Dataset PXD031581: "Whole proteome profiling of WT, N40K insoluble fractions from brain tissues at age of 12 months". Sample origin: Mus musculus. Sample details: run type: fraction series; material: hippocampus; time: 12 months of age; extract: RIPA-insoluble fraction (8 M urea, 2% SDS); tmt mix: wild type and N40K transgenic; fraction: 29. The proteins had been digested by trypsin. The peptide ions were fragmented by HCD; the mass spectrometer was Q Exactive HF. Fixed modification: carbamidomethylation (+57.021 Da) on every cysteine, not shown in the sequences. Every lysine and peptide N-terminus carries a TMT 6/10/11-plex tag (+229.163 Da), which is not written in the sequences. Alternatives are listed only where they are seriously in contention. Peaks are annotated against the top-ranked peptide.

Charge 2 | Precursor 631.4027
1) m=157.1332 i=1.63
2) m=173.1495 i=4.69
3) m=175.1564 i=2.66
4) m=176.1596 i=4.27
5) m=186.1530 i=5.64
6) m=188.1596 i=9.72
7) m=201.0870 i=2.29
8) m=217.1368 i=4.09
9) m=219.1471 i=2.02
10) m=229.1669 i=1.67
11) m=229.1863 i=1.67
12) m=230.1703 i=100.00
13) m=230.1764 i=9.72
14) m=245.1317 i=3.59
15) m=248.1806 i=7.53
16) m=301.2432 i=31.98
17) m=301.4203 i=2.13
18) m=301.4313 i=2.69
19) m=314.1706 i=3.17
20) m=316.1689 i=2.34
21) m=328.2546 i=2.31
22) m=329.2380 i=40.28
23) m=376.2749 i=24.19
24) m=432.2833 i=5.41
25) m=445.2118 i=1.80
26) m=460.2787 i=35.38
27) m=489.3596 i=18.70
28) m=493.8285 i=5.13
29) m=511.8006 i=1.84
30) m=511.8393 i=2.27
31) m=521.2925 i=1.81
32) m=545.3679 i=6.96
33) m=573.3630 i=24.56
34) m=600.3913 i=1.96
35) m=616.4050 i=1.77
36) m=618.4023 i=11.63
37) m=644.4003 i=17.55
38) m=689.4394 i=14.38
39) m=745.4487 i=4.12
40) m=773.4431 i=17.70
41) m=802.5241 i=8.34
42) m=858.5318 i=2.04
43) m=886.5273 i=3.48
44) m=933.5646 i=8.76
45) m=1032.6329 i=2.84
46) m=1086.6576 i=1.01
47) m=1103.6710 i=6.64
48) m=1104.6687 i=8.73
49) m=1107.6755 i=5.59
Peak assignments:
376.2749,y1 +K
489.3596,y2 +L
618.4023,y3 +E
689.4394,y4 +A
802.5241,y5 +L
933.5646,y6 +M
329.2380,b1 +V
460.2787,b2 +M
573.3630,b3 +L
644.4003,b4 +A
773.4431,b5 +E
886.5273,b6 +L
600.3913,y3-H2O
301.2432,a1
432.2833,a2
545.3679,a3
616.4050,a4
745.4487,a5
858.5318,a6
201.0870,internal AE
217.1368,internal ML-CO
245.1317,internal ML
314.1706,internal LAE
316.1689,internal MLA
445.2118,internal MLAE
230.1703,cleaved tag
Sequence: VMLAELK
Match probability: 99%
Formula: C52[13C]8H106N10[15N]2O14S
Theoretical neutral mass: 1260.7881 Da
Precursor error: +2.2 ppm
Backbone bonds with an ion: 6 of 6
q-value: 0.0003
From protein: Protein kinase C epsilon type (Prkce, P16054)
Position in protein: 422-428
Taxon: Mus musculus
Observed mass: 1260.791 Da
Residues whose order the peaks leave open: none